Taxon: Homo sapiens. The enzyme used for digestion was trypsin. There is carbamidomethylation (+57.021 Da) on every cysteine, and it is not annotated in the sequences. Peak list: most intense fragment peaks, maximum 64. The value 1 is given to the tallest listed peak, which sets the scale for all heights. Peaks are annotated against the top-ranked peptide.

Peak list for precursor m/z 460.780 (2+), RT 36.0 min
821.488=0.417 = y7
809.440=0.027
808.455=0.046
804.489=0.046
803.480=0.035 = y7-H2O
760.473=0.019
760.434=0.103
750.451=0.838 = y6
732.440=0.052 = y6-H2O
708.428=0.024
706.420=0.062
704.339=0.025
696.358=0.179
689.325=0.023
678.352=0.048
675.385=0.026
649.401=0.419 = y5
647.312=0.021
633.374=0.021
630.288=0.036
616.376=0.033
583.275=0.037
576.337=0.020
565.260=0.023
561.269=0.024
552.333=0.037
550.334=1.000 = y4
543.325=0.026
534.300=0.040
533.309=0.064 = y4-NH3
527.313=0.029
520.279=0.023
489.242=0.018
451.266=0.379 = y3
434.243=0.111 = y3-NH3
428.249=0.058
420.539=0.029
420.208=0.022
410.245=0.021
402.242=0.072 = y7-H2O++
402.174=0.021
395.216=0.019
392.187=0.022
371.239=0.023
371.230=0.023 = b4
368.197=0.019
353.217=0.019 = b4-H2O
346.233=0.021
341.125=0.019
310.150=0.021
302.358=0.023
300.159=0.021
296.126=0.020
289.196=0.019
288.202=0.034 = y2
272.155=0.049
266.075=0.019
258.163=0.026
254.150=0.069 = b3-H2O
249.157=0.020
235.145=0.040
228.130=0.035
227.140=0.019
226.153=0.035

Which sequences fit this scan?
1. VATVVYLR | 99%

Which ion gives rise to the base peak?
Peak at m/z 550.334, assigned y4: the last 4 residues (VYLR), charge 1+.